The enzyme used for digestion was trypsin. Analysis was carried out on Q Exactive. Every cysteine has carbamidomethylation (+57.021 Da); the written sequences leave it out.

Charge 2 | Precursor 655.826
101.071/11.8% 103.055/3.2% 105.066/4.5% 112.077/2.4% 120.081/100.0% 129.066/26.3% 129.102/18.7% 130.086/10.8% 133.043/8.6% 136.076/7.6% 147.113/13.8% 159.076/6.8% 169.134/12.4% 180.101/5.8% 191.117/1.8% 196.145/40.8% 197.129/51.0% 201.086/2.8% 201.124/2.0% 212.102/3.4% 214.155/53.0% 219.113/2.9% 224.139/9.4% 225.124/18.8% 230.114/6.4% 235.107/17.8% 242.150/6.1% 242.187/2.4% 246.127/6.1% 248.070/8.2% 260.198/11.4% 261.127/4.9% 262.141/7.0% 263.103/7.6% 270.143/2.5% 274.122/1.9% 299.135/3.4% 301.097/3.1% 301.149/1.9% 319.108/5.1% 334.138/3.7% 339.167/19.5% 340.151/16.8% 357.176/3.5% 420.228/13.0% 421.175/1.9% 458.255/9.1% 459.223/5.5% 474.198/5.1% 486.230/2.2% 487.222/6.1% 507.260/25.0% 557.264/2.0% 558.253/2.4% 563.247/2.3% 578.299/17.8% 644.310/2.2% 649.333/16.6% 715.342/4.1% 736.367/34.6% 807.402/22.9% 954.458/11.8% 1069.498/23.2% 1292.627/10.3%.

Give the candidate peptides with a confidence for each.
QIDFASAASCLK
Confidence: 99%

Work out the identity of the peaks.
mz,ion
101.071,a1
120.081,F immonium
129.102,y1-H2O
130.086,y1-NH3
133.043,C(cam) immonium
147.113,y1
159.076,int(AS)
191.117,int(FA-CO)
212.102,int(ASA-H2O)
214.155,a2
219.113,int(FA)
224.139,b2-H2O
225.124,b2-NH3
230.114,int(ASA)
235.107,int(DF-CO)
242.150,b2
242.187,y2-H2O
246.127,int(CL-CO)
248.070,int(SC)
260.198,y2
263.103,int(DF)
274.122,int(CL)
301.097,int(ASC-H2O)
301.149,int(ASAA)
319.108,int(ASC)
334.138,int(DFA)
339.167,b3-H2O
340.151,b3-NH3
357.176,b3
420.228,y3
421.175,int(DFAS)
486.230,b4-H2O
487.222,b4-NH3
507.260,y4
558.253,b5-NH3
578.299,y5
644.310,b6-H2O
649.333,y6
715.342,b7-H2O
736.367,y7
807.402,y8
1069.498,y10

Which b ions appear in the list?
b2 and b3.